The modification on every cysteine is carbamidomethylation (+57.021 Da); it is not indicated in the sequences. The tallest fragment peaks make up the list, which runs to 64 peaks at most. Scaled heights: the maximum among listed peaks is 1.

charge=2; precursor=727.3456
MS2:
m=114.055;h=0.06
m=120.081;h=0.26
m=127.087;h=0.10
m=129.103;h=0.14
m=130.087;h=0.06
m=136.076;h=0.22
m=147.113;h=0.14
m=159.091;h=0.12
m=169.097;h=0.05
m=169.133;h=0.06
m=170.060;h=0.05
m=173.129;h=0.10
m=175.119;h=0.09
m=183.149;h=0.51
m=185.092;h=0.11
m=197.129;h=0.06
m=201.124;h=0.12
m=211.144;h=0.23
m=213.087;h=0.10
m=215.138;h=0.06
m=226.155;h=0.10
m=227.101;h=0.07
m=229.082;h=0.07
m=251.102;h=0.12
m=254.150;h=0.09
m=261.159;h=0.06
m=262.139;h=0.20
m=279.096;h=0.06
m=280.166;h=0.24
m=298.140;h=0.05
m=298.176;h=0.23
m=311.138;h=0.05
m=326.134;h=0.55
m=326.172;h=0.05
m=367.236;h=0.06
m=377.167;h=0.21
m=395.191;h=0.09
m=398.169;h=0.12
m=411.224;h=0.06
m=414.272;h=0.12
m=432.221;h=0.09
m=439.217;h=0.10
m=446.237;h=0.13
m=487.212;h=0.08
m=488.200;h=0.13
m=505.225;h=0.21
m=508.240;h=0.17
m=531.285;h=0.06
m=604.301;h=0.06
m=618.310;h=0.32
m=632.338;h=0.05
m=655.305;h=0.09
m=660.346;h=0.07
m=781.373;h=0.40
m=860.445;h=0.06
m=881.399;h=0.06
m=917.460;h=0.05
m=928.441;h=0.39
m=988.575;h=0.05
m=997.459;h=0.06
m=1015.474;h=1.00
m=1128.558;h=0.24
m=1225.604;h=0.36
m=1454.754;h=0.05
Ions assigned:
m/z 147.113: y1 +K
m/z 262.139: y2 +D
m/z 377.167: y3 +D
m/z 505.225: y4 +Q
m/z 618.310: y5 +L
m/z 781.373: y6 +Y
m/z 928.441: y7 +F
m/z 1015.474: y8 +S
m/z 508.240: y8++
m/z 1128.558: y9 +L
m/z 1225.604: y10 +P
m/z 114.055: b1 +(+42.01)-A
m/z 229.082: b2 +D
m/z 326.134: b3 +P
m/z 439.217: b4 +L
m/z 129.103: y1-H2O
m/z 130.087: y1-NH3
m/z 487.212: y4-H2O
m/z 488.200: y4-NH3
m/z 997.459: y8-H2O
m/z 604.301: y10-H2O++
m/z 655.305: b6-H2O
m/z 298.140: a3
m/z 411.224: a4
m/z 173.129: int(LS-CO)
m/z 183.149: int(PL-CO)
m/z 185.092: int(DP-CO)
m/z 201.124: int(LS)
m/z 211.144: int(PL)
m/z 213.087: int(DP)
m/z 280.166: int(PLS-H2O)
m/z 298.176: int(PLS)
m/z 311.138: int(FY)
m/z 326.172: int(DPL)
m/z 398.169: int(SFY)
m/z 120.081: imm(F)
m/z 136.076: imm(Y)
First choice: (+42.01)-ADPLSFYLQDDK [99%]
Modified residues: acetylation on the N-terminus
Calculated monoisotopic mass: 1452.6773 Da
Mass error: -0.4 ppm
Matched intensity: 79%
Protein match: Plasma membrane channel protein (SMACR_00943, A0A8S8ZTD7)

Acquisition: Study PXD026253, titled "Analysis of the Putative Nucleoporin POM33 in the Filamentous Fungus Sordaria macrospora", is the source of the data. The material is from Sordaria macrospora. Experimental condition: material: mycelium; medium: biomalt maize medium (BMM), liquid; time: 3 days growth; extract: anti-TagRFP-T pulldown, in-gel tryptic digest. Peptides were generated by digestion with trypsin. Acquisition instrument: Q Exactive HF. These are deconvoluted peaks, so an ion of higher charge, the precursor included, can appear at its 1+ m/z.